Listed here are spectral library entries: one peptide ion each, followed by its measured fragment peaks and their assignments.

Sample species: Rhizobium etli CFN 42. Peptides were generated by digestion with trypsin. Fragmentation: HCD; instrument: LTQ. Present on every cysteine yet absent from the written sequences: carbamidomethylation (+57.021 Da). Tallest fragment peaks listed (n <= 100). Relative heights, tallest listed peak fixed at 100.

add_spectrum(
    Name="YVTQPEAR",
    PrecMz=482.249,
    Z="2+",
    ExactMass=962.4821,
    peak_list={
    701.3593: (100, "y6"),
    235.1447: (70, "a2"),
    472.2526: (59, "y4"),
    136.0762: (42, "Y immonium"),
    263.1397: (19, "b2"),
    636.2787: 17,
    246.1567: (16, "y2"),
    600.3118: (12, "y5"),
    230.1142: (10, "int. TQ"),
    535.2310: 10,
    800.4280: (10, "y7"),
    175.1195: (9, "y1"),
    129.1106: 8,
    720.4097: 8,
    455.2261: (7, "y4-NH3"),
    201.0876: (6, "int. EA"),
    464.1928: 5,
    217.1745: 4,
    791.4471: 4,
    749.3625: 4,
    119.0819: 4,
    245.1694: 3,
    583.2844: (3, "y5-NH3"),
    195.0771: 3,
    391.7125: (3, "y7-H2O(2+)"),
    505.2377: 3,
    364.1870: (3, "b3"),
    779.3698: 3,
    657.3360: 3,
    363.2036: 3,
    346.1772: (2, "b3-H2O"),
    582.3016: (2, "y5-H2O"),
    618.3219: 2,
    212.1035: (2, "int. TQ-H2O"),
    236.6300: (2, "y4(2+)"),
    395.1942: 2,
    684.3356: (2, "y6-NH3"),
    590.2900: 2,
    201.1239: (2, "int. VT"),
    490.3188: 2,
    546.2602: 2,
    617.2980: 2,
    711.3452: 2,
    199.0718: 2,
    683.3522: (2, "y6-H2O"),
    187.1447: 2,
    762.3809: 2,
    345.1967: 2,
    413.2039: 2,
    157.1341: 2,
    291.6541: (2, "y5-H2O(2+)"),
    761.3622: 2,
    444.2372: 1,
    619.3690: 1,
    173.1289: (1, "int. VT-CO"),
    464.7321: 1,
    746.3416: 1,
    173.0926: (1, "int. EA-CO"),
    241.0826: 1,
    473.7845: 1,
    312.1435: 1,
    217.0824: 1,
    189.0874: 1,
    185.1289: 1,
    474.2323: (1, "b4-H2O"),
    381.2144: 1,
    473.7453: 1,
    850.3967: 1,
    298.1411: (1, "int. PEA"),
    640.3069: 1,
    832.3969: 1,
    178.2683: 1,
    782.4142: (1, "y7-H2O"),
    374.2120: 1,
    519.2529: 1,
    110.0717: 1,
    227.1034: (1, "int. PE"),
    375.2016: (1, "y3"),
    599.2871: 1,
    284.1614: 1
}
)
Match confidence: high

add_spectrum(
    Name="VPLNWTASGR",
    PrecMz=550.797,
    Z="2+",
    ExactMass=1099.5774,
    peak_list={
    715.3823: 100,
    268.1661: 79,
    169.0977: 75,
    832.4722: 72,
    814.4510: 67,
    931.5406: 63,
    714.3794: 56,
    619.3608: 49,
    178.2685: 48,
    501.2633: (46, "y9(2+)"),
    791.3796: (44, "y7"),
    178.2585: 42,
    618.3585: 36,
    904.4648: (35, "y8"),
    1002.5834: 34,
    141.1027: 29,
    514.3000: 29,
    175.1194: (28, "y1"),
    800.3868: 26,
    927.5374: 25,
    677.3396: (24, "y6"),
    644.3428: 22,
    831.4714: 20,
    718.4299: 20,
    185.1653: 20,
    813.4500: 19,
    272.1757: 18,
    491.2582: (18, "y5"),
    382.2084: 16,
    930.5382: 15,
    110.0715: 14,
    643.3430: 14,
    183.1496: 14,
    197.1288: (13, "b2"),
    173.0923: 13,
    325.1880: 13,
    799.3867: 12,
    492.7516: (11, "y9-NH3(2+)"),
    717.4251: 11,
    213.1602: 11,
    211.1444: 11,
    760.4669: 10,
    214.1192: 10,
    380.7380: 10,
    528.2192: 10,
    400.6996: 10,
    541.8100: 10,
    145.0976: 9,
    448.2540: 9,
    556.3035: 9,
    120.0811: 9,
    143.1182: 9,
    380.2360: 9,
    286.1761: 9,
    169.1339: (8, "a2"),
    425.2621: 8,
    788.3973: 8,
    129.1104: 8,
    481.2752: 7,
    453.2815: 5,
    588.3102: 5,
    676.2921: 5,
    747.3342: 4,
    252.1101: 4,
    942.5089: 4,
    424.2578: (4, "b4"),
    497.2735: 4,
    357.2511: 4,
    312.1779: 4,
    390.2103: (4, "y4"),
    926.5297: 4,
    285.1567: 4,
    294.1447: 3,
    1001.5305: 3,
    914.5222: 3,
    618.4111: 3,
    686.3511: 3,
    705.3738: 3,
    400.1992: 3,
    187.1442: 3,
    774.3520: (3, "y7-NH3"),
    407.2580: 3,
    155.0815: 3,
    386.2491: 3,
    227.4352: 3,
    365.1824: 3,
    215.1394: 3,
    255.1483: 3,
    210.0857: 3,
    240.1351: 3,
    255.6659: 2,
    268.1823: 2,
    437.2624: 2,
    249.0977: 2,
    367.4089: 2,
    204.3134: 2,
    262.1525: 2,
    170.0936: 2,
    159.4137: 2,
    363.8010: 2
}
)
Match confidence: high

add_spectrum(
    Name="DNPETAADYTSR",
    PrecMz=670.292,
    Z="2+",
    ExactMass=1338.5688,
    peak_list={
    884.4116: (100, "y8"),
    186.0878: 89,
    911.4589: 74,
    1040.5028: 69,
    783.3646: (54, "y7"),
    661.8392: 50,
    258.1568: 49,
    712.3272: (48, "y6"),
    555.7573: (48, "y10(2+)"),
    175.1194: (44, "y1"),
    1153.5886: 42,
    1110.5066: (40, "y10"),
    227.1031: 39,
    178.2669: 37,
    546.7513: (35, "y10-H2O(2+)"),
    1013.4553: (31, "y9"),
    169.0612: 31,
    199.1084: 30,
    696.3696: 30,
    660.8114: 28,
    1022.4895: 26,
    641.2888: (25, "y5"),
    272.1724: 24,
    840.4564: 24,
    500.2476: 24,
    533.3052: 24,
    526.2635: (23, "y4"),
    1050.5465: 22,
    129.1106: 21,
    734.4051: 20,
    230.0781: (19, "b2"),
    110.0717: 19,
    653.3378: 17,
    299.1722: 17,
    358.1261: 16,
    824.4362: 16,
    328.1503: (16, "int. PET"),
    1020.5762: 15,
    893.4479: 15,
    821.4371: 14,
    310.1396: (14, "int. PET-H2O"),
    330.1319: 13,
    892.4730: 13,
    1135.5717: 13,
    705.8813: 13,
    981.4769: 13,
    243.1345: 13,
    733.3988: 12,
    1002.5475: 11,
    849.4322: 11,
    411.6971: 11,
    753.4197: 11,
    385.2219: 10,
    178.2570: 10,
    724.3822: 10,
    616.3617: 9,
    526.7509: 9,
    955.4800: 9,
    820.4340: 9,
    995.4426: (9, "y9-H2O"),
    1183.5820: 9,
    129.0663: 9,
    461.2318: 9,
    1137.5836: 9,
    185.0559: 9,
    891.4628: 8,
    212.1035: 8,
    212.0670: (8, "b2-H2O"),
    1180.6029: 8,
    215.1394: 8,
    373.1184: 7,
    791.9250: 7,
    839.3964: 7,
    158.0928: (7, "y1-NH3"),
    661.3494: 7,
    195.0403: 6,
    736.3494: 4,
    213.0509: (4, "b2-NH3"),
    195.0879: 4,
    1165.5759: 4,
    187.0718: 4,
    254.1508: 4,
    246.1560: 4,
    590.8073: 4,
    152.0346: 4,
    808.4089: 4,
    866.3967: (4, "y8-H2O"),
    652.3456: 4,
    439.1483: (4, "b4-NH3"),
    148.9479: 4,
    411.1901: 4,
    389.2508: 4,
    202.0826: (4, "a2"),
    216.0981: 4,
    1057.4852: 4,
    889.4655: 4,
    1049.5406: 4,
    807.4058: 3,
    141.0663: 3,
    444.1575: 3
}
)
Match confidence: high

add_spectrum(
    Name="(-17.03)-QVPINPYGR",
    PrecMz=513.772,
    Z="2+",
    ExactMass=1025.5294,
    peak_list={
    384.1774: 100,
    492.2578: (52, "y4"),
    606.3009: (45, "y5"),
    120.0812: 41,
    183.1497: 30,
    325.1878: 25,
    636.3115: 25,
    246.1567: 25,
    225.1967: 23,
    110.0717: 22,
    269.1502: 21,
    332.1361: 19,
    408.7228: (18, "y7(2+)"),
    129.1106: 18,
    508.2528: 18,
    253.1916: 17,
    178.2643: 17,
    469.2665: 16,
    485.2152: 16,
    185.1290: 15,
    313.1402: 15,
    241.1553: 14,
    497.2623: 14,
    211.1446: 13,
    157.1340: 13,
    175.1195: (13, "y1"),
    932.4864: 12,
    358.1617: 11,
    400.2659: 11,
    719.3859: (11, "y6"),
    764.3703: 10,
    213.0876: 10,
    376.1512: 10,
    565.2750: 10,
    426.2246: 10,
    382.2345: 10,
    300.1561: 9,
    276.1350: 9,
    645.8239: 9,
    747.3429: 9,
    444.1526: 9,
    861.4485: 8,
    450.2471: 8,
    234.1355: 8,
    696.8470: 8,
    799.5242: 8,
    273.1353: 7,
    361.1841: 7,
    308.1613: (7, "b3"),
    816.4389: (6, "y7"),
    173.1289: 6,
    199.1809: 6,
    696.3469: 6,
    136.0762: (6, "Y immonium"),
    589.3865: 6,
    467.2046: 6,
    588.8038: 5,
    201.1239: 5,
    183.1133: (5, "a2"),
    373.6838: 5,
    413.1685: 5,
    751.4783: 5,
    730.3550: 5,
    617.2697: 4,
    267.1097: 4,
    461.6760: 4,
    495.1997: 4,
    245.0775: 4,
    165.1026: 4,
    429.1984: 4,
    162.1031: 4,
    185.1654: 4,
    176.1077: 4,
    735.3827: 4,
    280.1661: (4, "a3"),
    190.0981: 4,
    312.1558: 4,
    264.1427: 4,
    608.3259: 4,
    243.1345: 3,
    314.1717: 3,
    143.1185: 3,
    221.1292: 3,
    679.3676: 3,
    297.1927: 3,
    235.1081: 3,
    227.0670: 3,
    350.1469: 3,
    479.2589: 3,
    446.2368: 3,
    691.3425: 3,
    229.1189: 3,
    443.2546: 3,
    301.1311: 3,
    904.4947: 3,
    232.1409: (3, "y2"),
    678.3593: 3,
    156.0774: 3,
    330.1668: 2,
    112.1125: 2
}
)
Match confidence: high

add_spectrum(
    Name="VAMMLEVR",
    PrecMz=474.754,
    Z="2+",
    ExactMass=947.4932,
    peak_list={
    778.3968: (100, "y6"),
    647.3560: (66, "y5"),
    849.4340: (59, "y7"),
    736.4119: 44,
    516.3152: (44, "y4"),
    143.1184: (36, "a2"),
    171.1133: (32, "b2"),
    274.1880: (31, "y2"),
    131.0820: 25,
    807.4492: 21,
    175.1195: (18, "y1"),
    403.2310: (17, "y3"),
    343.1620: 15,
    230.0777: 13,
    368.7096: 13,
    159.0769: 11,
    320.1830: 9,
    235.0940: (9, "int. MM-CO"),
    257.1324: 9,
    302.1541: (9, "b3"),
    129.1106: 9,
    404.2292: 8,
    178.2645: 6,
    502.2997: 6,
    187.0905: 6,
    263.0893: (6, "int. MM"),
    739.4186: 6,
    110.0717: 5,
    200.1399: 5,
    120.0813: 5,
    229.1190: (5, "int. EV"),
    639.3593: 4,
    235.1195: 4,
    758.4177: 4,
    175.0905: (4, "int. AM-CO"),
    136.0761: 4,
    228.1347: 4,
    157.1341: 4,
    201.1241: (3, "int. EV-CO"),
    686.4397: 3,
    852.5046: 3,
    575.3062: 3,
    183.1496: 3,
    257.1609: (3, "y2-NH3"),
    203.0855: (3, "int. AM"),
    183.1132: 3,
    389.7021: (3, "y6(2+)"),
    817.4336: 3,
    920.5349: 3,
    414.1996: 3,
    315.1669: 2,
    127.0871: 2,
    688.3979: 2,
    158.0929: (2, "y1-NH3"),
    361.2206: 2,
    499.2893: (2, "y4-NH3"),
    243.1348: (2, "int. LE"),
    505.2168: (2, "int. MMLE"),
    428.2505: 2,
    682.2972: 2,
    544.3211: 2,
    233.1327: 2,
    193.0725: 2,
    529.3489: 2,
    589.3316: 2,
    386.2030: (2, "y3-NH3"),
    262.0750: 2,
    374.1751: (2, "int. MLE"),
    376.1725: (2, "int. MML"),
    249.1604: 2,
    566.2955: 2,
    299.1717: 2,
    334.1258: (2, "int. AMM"),
    360.1959: 2,
    185.1290: 2,
    368.1934: 1,
    159.0921: 1,
    308.1734: 1,
    357.1967: 1,
    463.2317: 1,
    298.1404: 1,
    397.1726: 1,
    761.3718: (1, "y6-NH3"),
    288.2034: 1,
    213.1604: 1,
    369.1783: 1,
    325.1519: 1,
    627.2906: 1,
    517.7919: 1,
    719.3865: 1,
    324.1810: (1, "y5(2+)"),
    217.1383: 1,
    630.3311: (1, "y5-NH3"),
    365.6997: 1,
    202.0824: 1,
    706.3872: 1,
    451.2674: 1,
    261.1276: 1,
    212.0672: 1,
    232.1410: 1
}
)
Match confidence: high